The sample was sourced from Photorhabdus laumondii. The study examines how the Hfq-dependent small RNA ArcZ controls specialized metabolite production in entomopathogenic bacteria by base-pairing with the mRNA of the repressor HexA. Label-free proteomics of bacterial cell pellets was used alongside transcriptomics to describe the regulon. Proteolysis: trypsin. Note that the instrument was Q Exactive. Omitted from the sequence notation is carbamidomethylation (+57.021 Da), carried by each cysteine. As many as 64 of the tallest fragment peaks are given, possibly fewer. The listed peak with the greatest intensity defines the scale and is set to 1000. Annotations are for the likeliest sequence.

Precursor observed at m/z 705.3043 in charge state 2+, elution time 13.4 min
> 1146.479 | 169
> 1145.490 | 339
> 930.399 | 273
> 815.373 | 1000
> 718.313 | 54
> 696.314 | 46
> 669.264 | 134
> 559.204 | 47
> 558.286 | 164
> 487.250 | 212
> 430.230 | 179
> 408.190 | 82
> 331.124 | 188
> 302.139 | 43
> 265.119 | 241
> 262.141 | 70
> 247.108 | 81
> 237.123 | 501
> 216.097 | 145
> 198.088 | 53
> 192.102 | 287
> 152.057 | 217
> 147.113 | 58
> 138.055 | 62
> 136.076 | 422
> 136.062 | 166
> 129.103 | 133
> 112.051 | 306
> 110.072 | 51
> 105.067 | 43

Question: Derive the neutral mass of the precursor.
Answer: Mass (neutral) 1408.594 Da, computed as (m/z − 1.00728) × 2.

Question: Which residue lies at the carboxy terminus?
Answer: K, lysine.

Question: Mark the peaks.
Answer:
y1 147.113
y2 262.141
y4 430.230
y5 487.250
y6 558.286
y7 718.313
y8 815.373
y8^2+ 408.190
y9 930.399
y11 1145.490
b2 265.119
y1-H2O 129.103
b2-H2O 247.108
a2 237.123
int(SQ-H2O) 198.088
int(SQ) 216.097
int(SQD) 331.124
imm(Y) 136.076
y11 M+1 1146.479

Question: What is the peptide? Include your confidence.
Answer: YTSQDPCAGPADK, probability 99%

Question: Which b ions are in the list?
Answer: b2.